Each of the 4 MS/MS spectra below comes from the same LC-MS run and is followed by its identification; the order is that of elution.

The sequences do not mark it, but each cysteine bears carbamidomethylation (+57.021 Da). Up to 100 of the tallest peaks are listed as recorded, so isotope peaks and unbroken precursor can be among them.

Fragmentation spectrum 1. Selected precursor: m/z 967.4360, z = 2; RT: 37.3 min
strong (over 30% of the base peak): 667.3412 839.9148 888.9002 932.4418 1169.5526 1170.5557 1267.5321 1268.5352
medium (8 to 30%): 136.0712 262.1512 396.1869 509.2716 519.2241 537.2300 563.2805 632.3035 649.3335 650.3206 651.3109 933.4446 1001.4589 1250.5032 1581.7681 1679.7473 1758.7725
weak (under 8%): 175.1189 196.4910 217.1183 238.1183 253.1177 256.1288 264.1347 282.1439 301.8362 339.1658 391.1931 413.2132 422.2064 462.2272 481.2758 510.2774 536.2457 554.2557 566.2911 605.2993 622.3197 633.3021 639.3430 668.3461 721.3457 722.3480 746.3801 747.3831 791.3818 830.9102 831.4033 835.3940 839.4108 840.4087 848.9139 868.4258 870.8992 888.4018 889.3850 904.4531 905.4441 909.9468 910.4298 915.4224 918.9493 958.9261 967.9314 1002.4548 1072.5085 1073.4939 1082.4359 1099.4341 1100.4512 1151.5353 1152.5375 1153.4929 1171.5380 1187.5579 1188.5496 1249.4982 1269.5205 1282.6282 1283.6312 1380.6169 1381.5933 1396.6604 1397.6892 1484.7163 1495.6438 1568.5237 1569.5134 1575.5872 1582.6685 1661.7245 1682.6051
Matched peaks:
175.12: y1
262.15: y2
391.19: y3
462.23: y4
563.28: y5
721.35: y7
835.39: y8
932.44: y9
1099.43: y10
1267.53: y12
1380.62: y13
888.40: y17 2+
256.13: b3
554.26: b6
667.34: b7
915.42: y9-NH3
1001.46: y10-H3PO4
1072.51: y11-H3PO4
1169.55: y12-H3PO4
1250.50: y12-NH3
1282.63: y13-H3PO4
1661.72: y16-NH3
1758.77: y17-NH3
839.41: y17-H3PO4 2+
238.12: b3-H2O
422.21: b5-H2O
536.25: b6-H2O
537.23: b6-NH3
649.33: b7-H2O
650.32: b7-NH3
746.38: b8-H2O
904.45: b10-H3PO4
639.34: a7
958.93: parent-NH3 2+
264.13: internal PPS-H2O
282.14: internal PPS
339.17: internal GPPS
396.19: internal PPSN
509.27: internal PPSNL
510.28: internal PPSNL isotope
668.35: b7 isotope
722.35: y7 isotope
747.38: b8-H2O isotope
933.44: y9 isotope
1002.45: y10-H3PO4 isotope
1170.56: y12-H3PO4 isotope
1268.54: y12 isotope
1283.63: y13-H3PO4 isotope
Candidate sequences:
  TGPPSNLPAS(+79.97)PNGTTAESR (confidence 0.99)
Modifications: phosphorylation on S10
Molecular formula: C76H125N24O33P
Monoisotopic mass: 1932.8578 Da
Error: -0.2 ppm

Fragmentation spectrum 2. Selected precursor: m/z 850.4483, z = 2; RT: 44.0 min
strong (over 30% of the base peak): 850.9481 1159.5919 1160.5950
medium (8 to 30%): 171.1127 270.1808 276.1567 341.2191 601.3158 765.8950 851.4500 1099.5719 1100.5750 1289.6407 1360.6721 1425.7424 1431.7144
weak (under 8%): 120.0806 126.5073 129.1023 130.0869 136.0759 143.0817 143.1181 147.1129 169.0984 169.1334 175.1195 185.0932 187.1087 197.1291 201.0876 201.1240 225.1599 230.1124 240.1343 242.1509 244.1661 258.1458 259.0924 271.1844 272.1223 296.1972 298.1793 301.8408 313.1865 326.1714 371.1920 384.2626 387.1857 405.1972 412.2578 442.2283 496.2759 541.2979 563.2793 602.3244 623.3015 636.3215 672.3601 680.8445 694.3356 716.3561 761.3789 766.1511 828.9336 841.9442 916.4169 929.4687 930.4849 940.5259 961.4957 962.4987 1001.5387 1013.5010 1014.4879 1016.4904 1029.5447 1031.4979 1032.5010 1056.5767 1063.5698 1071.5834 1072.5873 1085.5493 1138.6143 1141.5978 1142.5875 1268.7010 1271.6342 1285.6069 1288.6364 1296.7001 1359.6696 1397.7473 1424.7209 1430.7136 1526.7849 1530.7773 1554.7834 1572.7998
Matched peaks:
147.11: y1
276.16: y2
405.20: y3
601.32: y5
672.36: y6
1288.64: y12
1359.67: y13
1430.71: y14
171.11: b2
270.18: b3
341.22: b4
412.26: b5
563.28: b6
761.38: b8
929.47: b10
1099.57: b12
1424.72: b15
129.10: y1-H2O
130.09: y1-NH3
258.15: y2-H2O
387.19: y3-H2O
143.12: a2
384.26: a5
1071.58: a12
841.94: parent-NH3 2+
242.15: internal VAA
326.17: internal PVE
271.18: b3 isotope
602.32: y5 isotope
1100.58: b12 isotope
Candidate sequences:
  AVVAAEPTPAVAPVEEK, carrying a sodium ion in place of a proton (+21.982 Da) at an undetermined site (confidence 0.90)

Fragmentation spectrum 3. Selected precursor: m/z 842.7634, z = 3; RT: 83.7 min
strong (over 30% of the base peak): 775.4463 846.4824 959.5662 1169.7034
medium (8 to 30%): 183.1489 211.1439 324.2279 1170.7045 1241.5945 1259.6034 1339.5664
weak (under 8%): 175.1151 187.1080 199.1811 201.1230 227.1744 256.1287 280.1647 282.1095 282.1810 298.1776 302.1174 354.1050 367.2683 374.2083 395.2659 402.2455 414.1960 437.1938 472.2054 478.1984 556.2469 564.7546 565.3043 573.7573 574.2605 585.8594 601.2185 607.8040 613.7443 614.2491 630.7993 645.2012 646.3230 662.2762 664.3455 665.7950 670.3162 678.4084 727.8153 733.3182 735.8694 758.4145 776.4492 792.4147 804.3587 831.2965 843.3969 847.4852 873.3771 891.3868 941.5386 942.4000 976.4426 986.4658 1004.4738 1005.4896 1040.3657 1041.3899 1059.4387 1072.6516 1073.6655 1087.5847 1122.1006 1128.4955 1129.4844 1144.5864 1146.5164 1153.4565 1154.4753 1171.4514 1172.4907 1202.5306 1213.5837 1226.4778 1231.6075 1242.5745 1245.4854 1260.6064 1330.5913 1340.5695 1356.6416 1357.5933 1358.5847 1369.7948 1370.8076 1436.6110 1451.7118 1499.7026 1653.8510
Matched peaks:
402.25: y3
565.30: y4
775.45: y6
846.48: y7
959.57: y8
1072.65: y9
1169.70: y10
187.11: b2
354.11: b3
831.30: b7
727.82: b13 2+
758.41: y6-NH3
256.13: b3-H3PO4
733.32: b7-H3PO4
1146.52: b11-H3PO4
1226.48: b11-H2O
573.76: b11-H3PO4 2+
613.74: b11-H2O 2+
1259.60: b12-H3PO4
1339.57: b12-H2O
1356.64: b13-H3PO4
1436.61: b13-H2O
1653.85: b16-H3PO4
183.15: internal LP-CO
199.18: internal LL-CO
201.12: internal SL
211.14: internal LP
227.17: internal LL
280.16: internal SLP-H2O
282.18: internal LAP
298.18: internal SLP
324.23: internal LPL
374.21: internal PLY
395.27: internal PLLA
414.20: internal PTQS
776.45: y6 isotope
847.49: y7 isotope
1170.70: y10 isotope
1260.61: b12-H3PO4 isotope
1340.57: b12-H2O isotope
Candidate sequences:
  SVS(+79.97)PDQHPTQSLPLLAPLYVQR (confidence 0.95)
Modifications: phosphorylation on S3
Molecular formula: C110H177N30O36P
Monoisotopic mass: 2525.2679 Da
Error: +0.2 ppm

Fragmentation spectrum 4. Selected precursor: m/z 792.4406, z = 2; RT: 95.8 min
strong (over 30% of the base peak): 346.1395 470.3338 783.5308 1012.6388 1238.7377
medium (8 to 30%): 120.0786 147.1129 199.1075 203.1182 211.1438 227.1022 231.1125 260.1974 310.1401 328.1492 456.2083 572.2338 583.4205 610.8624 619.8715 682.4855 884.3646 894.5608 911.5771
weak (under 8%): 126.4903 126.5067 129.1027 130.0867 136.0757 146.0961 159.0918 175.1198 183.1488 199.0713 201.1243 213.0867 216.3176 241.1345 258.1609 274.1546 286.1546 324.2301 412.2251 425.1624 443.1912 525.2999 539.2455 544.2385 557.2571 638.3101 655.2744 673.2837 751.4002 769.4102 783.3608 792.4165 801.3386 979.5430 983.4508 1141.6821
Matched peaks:
147.11: y1
260.20: y2
470.33: y4
583.42: y5
682.49: y6
783.53: y7
1012.64: y9
1141.68: y10
1238.74: y11
619.87: y11 2+
231.11: b2
346.14: b3
443.19: b4
572.23: b5
673.28: b6
801.34: b7
129.10: y1-H2O
130.09: y1-NH3
894.56: y8-NH3
610.86: y11-H2O 2+
655.27: b6-H2O
983.45: b9-H2O
146.10: a1
203.12: a2
544.24: a5
183.15: internal LP-CO
199.11: internal PE-CO
201.12: internal TV
211.14: internal LP
213.09: internal DP
227.10: internal PE
310.14: internal PET-H2O
324.23: internal LPL
328.15: internal PET
456.21: internal PETQ
557.26: internal PETQT
120.08: immonium F
Candidate sequences:
  (+26.02)-FGDPETQTVLPLLK (confidence 0.90)
Modifications: an acetaldehyde adduct on the N-terminus
Monoisotopic mass: 1582.8607 Da
Error: +3.8 ppm

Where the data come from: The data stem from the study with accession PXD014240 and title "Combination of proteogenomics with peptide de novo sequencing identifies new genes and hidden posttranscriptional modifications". The specimen is from Sordaria macrospora. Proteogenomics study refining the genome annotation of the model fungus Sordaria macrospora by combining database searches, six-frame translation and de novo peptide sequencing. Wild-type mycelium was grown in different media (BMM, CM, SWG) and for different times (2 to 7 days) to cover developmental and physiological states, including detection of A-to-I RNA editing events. Sample details: strain: R19027 (wild type); genotype: wild type; genome: PRJNA391581; material: mycelium; time: 7 days; medium: BMM liquid medium; method: trypsin digestion, pH 8. Protease for the digest: trypsin.